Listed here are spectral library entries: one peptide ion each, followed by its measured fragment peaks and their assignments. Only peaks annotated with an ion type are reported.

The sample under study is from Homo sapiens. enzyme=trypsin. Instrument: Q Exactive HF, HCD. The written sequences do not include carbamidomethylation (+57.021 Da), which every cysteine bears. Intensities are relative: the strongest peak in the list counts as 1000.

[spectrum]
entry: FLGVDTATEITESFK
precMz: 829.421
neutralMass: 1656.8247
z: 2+
120.081 ... 1000 (Imm-F)
129.102 ... 216 (y1-H2O+)
233.165 ... 792 (a2+)
261.160 ... 456 (b2+)
270.181 ... 48 (internal LGV)
318.181 ... 427 (b3+)
381.213 ... 196 (y3+)
611.305 ... 197 (y5+)
724.391 ... 57 (y6+)
954.482 ... 160 (y8+)
1126.566 ... 177 (y10+)
1241.586 ... 228 (y11+)
1397.673 ... 71 (y13+)
1398.679 ... 82 (y13+ M+1)
Confidence in the match: almost certain, 99%